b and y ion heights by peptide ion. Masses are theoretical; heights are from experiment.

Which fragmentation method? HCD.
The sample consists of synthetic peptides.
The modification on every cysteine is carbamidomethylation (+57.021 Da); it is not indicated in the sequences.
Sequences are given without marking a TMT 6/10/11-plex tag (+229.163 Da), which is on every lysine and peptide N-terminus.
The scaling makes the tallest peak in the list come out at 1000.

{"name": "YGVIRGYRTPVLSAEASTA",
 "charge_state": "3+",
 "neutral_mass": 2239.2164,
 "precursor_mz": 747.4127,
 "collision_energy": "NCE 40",
 "m_z": [191.103, 278.135, 393.234, 409.758, 438.269, 450.255, 519.800, 549.323, 597.851, 648.375, 662.407, 696.901, 746.435, 802.977, 818.509, 846.493, 882.012, 946.533, 982.052, 1025.568, 1422.722],
 "h": [1000, 74, 185, 204, 37, 259, 56, 370, 148, 37, 148, 37, 148, 93, 56, 222, 222, 611, 93, 37, 37],
 "annotation": ["y2", "y3", "b1", "b5^2+", "b6^2+", "b2", "b7^2+", "b3", "b8^2+", "b9^2+", "b4", "b10^2+", "b11^2+", "b12^2+", "b5", "b13^2+", "b14^2+", "b15^2+", "b16^2+", "b17^2+", "y14"]}

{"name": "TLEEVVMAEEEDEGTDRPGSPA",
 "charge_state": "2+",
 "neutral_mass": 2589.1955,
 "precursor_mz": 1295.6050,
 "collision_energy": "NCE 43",
 "m_z": [187.108, 274.140, 331.218, 428.214, 444.302, 573.345, 584.315, 699.342, 702.387, 801.456, 857.411, 900.524, 986.454, 1031.564, 1101.481, 1102.602, 1359.566],
 "h": [280, 80, 720, 150, 340, 640, 510, 30, 1000, 500, 160, 260, 210, 100, 40, 30, 30],
 "annotation": ["y2", "y3", "b1", "y5", "b2", "b3", "y6", "y7", "b4", "b5", "y9", "b6", "y10", "b7", "y11", "b8", "y13"]}

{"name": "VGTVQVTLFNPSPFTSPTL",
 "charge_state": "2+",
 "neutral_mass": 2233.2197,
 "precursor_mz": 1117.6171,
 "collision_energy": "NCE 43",
 "m_z": [132.102, 233.150, 329.239, 330.202, 386.260, 417.234, 487.308, 586.376, 714.435, 762.403, 813.503, 914.551, 1027.635, 1174.703, 1288.746],
 "h": [20, 270, 220, 460, 120, 80, 480, 510, 1000, 30, 480, 540, 240, 130, 100],
 "annotation": ["y1", "y2", "b1", "y3", "b2", "y4", "b3", "b4", "b5", "y7", "b6", "b7", "b8", "b9", "b10"]}

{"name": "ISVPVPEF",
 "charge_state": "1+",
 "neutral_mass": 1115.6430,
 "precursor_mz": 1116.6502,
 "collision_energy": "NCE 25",
 "m_z": [343.254, 392.182, 430.286, 529.355, 588.303, 626.407, 687.371, 725.476, 774.403, 951.571],
 "h": [110, 270, 150, 1000, 160, 70, 20, 900, 20, 110],
 "annotation": ["b1", "y3", "b2", "b3", "y5", "b4", "y6", "b5", "y7", "b7"]}

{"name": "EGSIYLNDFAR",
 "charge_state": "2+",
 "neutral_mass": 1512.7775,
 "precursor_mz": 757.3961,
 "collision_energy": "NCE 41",
 "m_z": [175.119, 246.156, 359.213, 393.224, 416.234, 503.266, 508.251, 616.350, 622.294, 735.378, 779.414, 892.498, 898.442, 1006.541, 1011.526, 1121.568, 1155.579, 1339.673],
 "h": [1000, 100, 210, 800, 130, 450, 60, 600, 60, 60, 510, 120, 110, 40, 40, 200, 180, 80],
 "annotation": ["y1", "y2", "b1", "y3", "b2", "b3", "y4", "b4", "y5", "y6", "b5", "b6", "y7", "b7", "y8", "b8", "y10", "b10"]}

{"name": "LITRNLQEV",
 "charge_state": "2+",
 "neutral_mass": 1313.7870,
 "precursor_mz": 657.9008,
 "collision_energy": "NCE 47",
 "m_z": [118.086, 343.254, 357.247, 375.187, 414.269, 456.338, 470.811, 534.840, 557.386, 599.361, 713.487, 758.416, 827.530, 859.463, 940.614, 972.547],
 "h": [160, 1000, 260, 20, 140, 810, 40, 50, 340, 20, 30, 30, 30, 60, 20, 80],
 "annotation": ["y1", "b1", "b4^2+", "y3", "b5^2+", "b2", "b6^2+", "b7^2+", "b3", "b8^2+", "b4", "y6", "b5", "y7", "b6", "y8"]}

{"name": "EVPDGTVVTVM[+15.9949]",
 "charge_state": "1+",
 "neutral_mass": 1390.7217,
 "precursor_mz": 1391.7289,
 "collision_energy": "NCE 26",
 "m_z": [265.122, 359.213, 366.169, 458.281, 465.238, 555.334, 670.361, 727.382, 828.430, 927.498, 934.455, 1026.567, 1033.523, 1127.615, 1226.683],
 "h": [10, 90, 10, 440, 20, 20, 730, 50, 220, 600, 390, 1000, 80, 510, 770],
 "annotation": ["y2", "b1", "y3", "b2", "y4", "b3", "b4", "b5", "b6", "b7", "y9", "b8", "y10", "b9", "b10"]}